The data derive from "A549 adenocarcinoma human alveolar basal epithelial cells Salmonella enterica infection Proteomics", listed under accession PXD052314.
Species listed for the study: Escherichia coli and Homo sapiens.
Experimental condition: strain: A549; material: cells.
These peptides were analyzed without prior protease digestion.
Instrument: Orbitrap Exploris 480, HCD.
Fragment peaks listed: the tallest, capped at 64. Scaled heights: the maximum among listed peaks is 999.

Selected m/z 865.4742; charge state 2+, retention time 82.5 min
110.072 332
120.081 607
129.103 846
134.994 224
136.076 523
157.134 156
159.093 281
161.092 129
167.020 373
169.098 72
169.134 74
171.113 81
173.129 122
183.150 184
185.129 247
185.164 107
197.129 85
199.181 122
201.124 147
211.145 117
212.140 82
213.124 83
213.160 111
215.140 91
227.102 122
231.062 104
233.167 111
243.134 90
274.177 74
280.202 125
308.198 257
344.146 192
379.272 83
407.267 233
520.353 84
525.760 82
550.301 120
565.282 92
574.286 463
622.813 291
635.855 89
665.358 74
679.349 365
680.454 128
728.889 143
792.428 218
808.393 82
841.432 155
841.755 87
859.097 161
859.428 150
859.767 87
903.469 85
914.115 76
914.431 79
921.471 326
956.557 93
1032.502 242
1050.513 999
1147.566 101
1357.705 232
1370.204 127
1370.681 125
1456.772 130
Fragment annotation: y2 = 161.09, y3 = 274.18, b2 = 243.13, b5 = 550.30, b6 = 679.35, b7 = 792.43, b8 = 921.47, b9 = 1050.51, b9++ = 525.76, b10 = 1147.57, b10++ = 574.29, b11++ = 622.81, b12 = 1357.71, b13 = 1456.77, b13++ = 728.89, b9-H2O = 1032.50, b10-H2O++ = 565.28, a2 = 215.14, internal-PPL = 308.20, internal-PPLV = 407.27, internal-PPLVL = 520.35, H immonium = 110.07
Proposed peptide: ELHGIELEEPPLVLAA (0.98)
Modified residues: none
Calculated mass: 1728.9298 Da
Precursor error: +2.3 ppm
Share of listed intensity explained: 42%
Bond coverage: 11 of 15
Source protein: Proteasome subunit beta type-9 (PSMB9, P28065)